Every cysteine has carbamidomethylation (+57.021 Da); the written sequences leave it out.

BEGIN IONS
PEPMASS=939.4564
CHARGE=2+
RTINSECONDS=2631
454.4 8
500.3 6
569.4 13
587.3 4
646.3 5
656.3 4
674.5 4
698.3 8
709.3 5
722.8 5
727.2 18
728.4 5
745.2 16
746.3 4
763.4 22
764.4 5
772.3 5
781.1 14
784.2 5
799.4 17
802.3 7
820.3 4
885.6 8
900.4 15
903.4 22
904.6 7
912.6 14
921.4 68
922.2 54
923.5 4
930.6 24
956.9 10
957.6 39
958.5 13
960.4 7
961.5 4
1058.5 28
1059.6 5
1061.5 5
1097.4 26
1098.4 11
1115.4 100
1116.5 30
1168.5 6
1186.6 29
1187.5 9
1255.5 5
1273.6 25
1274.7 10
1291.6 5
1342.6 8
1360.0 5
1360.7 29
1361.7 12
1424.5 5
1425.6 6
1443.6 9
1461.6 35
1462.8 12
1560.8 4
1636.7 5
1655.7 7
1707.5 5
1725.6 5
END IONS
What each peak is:
y4 454.4
y5 +D 569.4
y6 +E 698.3
y7 +T 799.4
y8 +T 900.4
y9 +G 957.6
y10 +T 1058.5
y11 +G 1115.4
y12 +A 1186.6
y13 +S 1273.6
y14 +S 1360.7
y15 +T 1461.6
y16 +V 1560.8
y16^2 781.1
b8 763.4
b9 +G 820.3
b10 +T 921.4
b15 1424.5
b18 +TEA 1725.6
y11-H2O 1097.4
y12-H2O 1168.5
y13-H2O 1255.5
y14-H2O 1342.6
y15-H2O 1443.6
y17-H2O 1655.7
b5-H2O 500.3
b6-H2O 587.3
b7-H2O 674.5
b8-H2O 745.2
b9-H2O 802.3
b10-H2O 903.4
b11-H2O 960.4
b12-H2O 1061.5
b14-H2O 1291.6
b17-H2O 1636.7
p-H2O^2 930.6
b8-H2O+i 746.3
b8+i 764.4
b10-H2O+i 904.6
y9+i 958.5
b11-H2O+i 961.5
y10+i 1059.6
y11-H2O+i 1098.4
y11+i 1116.5
y12+i 1187.5
y13+i 1274.7
y14+i 1361.7
b15+i 1425.6
Suggested sequence: FGIVTSSAGTGTTEDTEAK(+6) (0.99)
Calculated mass: 1876.8997 Da
Precursor error: -0.8 ppm
Explained intensity: 82%
Bonds covered: 14 of 18
Protein: SAP domain-containing ribonucleoprotein (Sarnp, Q9D1J3)
Organism: Mus musculus
Measured neutral mass: 1876.898 Da

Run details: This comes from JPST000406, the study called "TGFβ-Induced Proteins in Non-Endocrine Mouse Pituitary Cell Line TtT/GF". Sampled organism(s): Mus musculus. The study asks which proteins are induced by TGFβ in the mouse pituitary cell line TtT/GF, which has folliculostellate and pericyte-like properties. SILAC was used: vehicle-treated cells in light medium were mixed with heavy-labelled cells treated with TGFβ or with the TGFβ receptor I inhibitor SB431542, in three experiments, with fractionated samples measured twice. Experimental condition: strain: TtT/GF; material: cultured cells; silac mix: vehicle (light) and SB431542 TGFβ receptor I inhibitor (heavy); fraction: fraction 2. Protein cleavage by trypsin. The instrument was LTQ Orbitrap. Fragment masses are of low resolution, good to about 0.5 m/z.